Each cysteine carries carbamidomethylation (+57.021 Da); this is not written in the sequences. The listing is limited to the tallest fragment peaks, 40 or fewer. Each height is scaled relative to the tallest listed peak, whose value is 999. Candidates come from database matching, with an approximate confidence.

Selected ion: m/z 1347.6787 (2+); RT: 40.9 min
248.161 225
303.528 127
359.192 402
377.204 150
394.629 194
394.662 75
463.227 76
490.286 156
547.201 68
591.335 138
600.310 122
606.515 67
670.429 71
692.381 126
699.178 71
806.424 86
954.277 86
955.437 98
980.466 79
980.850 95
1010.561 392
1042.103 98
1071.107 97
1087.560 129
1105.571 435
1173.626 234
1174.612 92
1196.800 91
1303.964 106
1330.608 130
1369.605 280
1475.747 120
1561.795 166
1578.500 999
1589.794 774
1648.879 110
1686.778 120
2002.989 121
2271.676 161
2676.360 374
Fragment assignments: b14 = 1589.794 | y10 = 1105.571 | y3-H2O = 359.192 | b9 = 1010.561 | b10 = 1173.626 | y2 = 248.161 | a14 = 1561.795 | y4 = 490.286 | y3 = 377.204 | y5 = 591.335 | y10-H2O = 1087.560 | y6 = 692.381 | b5 = 600.310 | b18 = 2002.989 | b13 = 1475.747 | y7 = 806.424
ID: EQSVRPVTIYSTNNPTTNTTIETK
Posterior probability: 90%
Alternatives: nothing close
Mods: none
Molecular formula: C114H188N32O43
Monoisotopic mass: 2693.3508 Da
Error: -3.0 ppm
Backbone bonds with an ion: 11 of 23
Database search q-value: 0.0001
Measured neutral mass: 2693.343 Da
Order taken from the database: E1-R5, P6-I9, S11-N13, P15-T17, T23-K24

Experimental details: The origin of the sample is Schistosoma mansoni. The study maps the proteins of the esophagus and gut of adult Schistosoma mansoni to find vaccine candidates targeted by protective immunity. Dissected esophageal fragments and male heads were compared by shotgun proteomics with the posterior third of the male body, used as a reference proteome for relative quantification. Conditions of this sample: material: esophageal fragment; time: adult, 45 days after mouse infection. Enzyme: trypsin.